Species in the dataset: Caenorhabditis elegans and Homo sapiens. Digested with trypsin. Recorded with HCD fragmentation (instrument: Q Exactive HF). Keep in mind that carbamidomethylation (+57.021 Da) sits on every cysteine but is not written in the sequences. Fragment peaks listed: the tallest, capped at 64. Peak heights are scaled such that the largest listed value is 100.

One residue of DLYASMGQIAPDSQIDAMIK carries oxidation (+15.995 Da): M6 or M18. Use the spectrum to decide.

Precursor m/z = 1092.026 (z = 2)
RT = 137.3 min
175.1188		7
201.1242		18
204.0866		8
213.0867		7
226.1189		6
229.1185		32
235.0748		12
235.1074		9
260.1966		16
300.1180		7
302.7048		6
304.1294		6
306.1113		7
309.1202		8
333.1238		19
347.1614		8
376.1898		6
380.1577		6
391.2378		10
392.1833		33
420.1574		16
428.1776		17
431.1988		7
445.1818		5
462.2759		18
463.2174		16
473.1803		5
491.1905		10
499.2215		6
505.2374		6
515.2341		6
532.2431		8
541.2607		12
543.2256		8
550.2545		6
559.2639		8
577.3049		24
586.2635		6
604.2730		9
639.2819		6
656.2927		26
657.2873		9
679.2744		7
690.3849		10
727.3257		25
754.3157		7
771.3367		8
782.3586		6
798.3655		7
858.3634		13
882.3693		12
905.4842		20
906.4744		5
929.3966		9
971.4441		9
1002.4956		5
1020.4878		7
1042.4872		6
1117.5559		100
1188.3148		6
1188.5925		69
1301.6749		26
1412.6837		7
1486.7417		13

Agreement with y10 at 1117.5559, y11 at 1188.5925 and y12 at 1301.6749 is found for M6 but not for M18. M6 carries the modification: DLYASM[+15.9949]GQIAPDSQIDAMIK.

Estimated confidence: 99%
Identified fragments: 201.12 a2, 213.09 int PD, 229.12 b2, 235.07 int SM[+15.9949], 235.11 int YA, 260.20 y2, 300.12 int PDS, 306.11 int ASM[+15.9949], 333.12 int M[+15.9949]GQ, 391.24 y3, 392.18 b3, 420.16 int SM[+15.9949]GQ, 428.18 int PDSQ, 431.20 int IDAM, 462.28 y4, 463.22 b4, 532.24 b5-H2O, 541.26 int PDSQI, 550.25 b5, 577.30 y5, 656.29 int PDSQID, 679.27 b6-H2O, 690.38 y6, 754.32 b7, 882.37 b8, 905.48 y8, 1002.50 y9-H2O, 1020.49 y9, 1117.56 y10, 1188.59 y11, 1301.67 y12, 1486.74 y14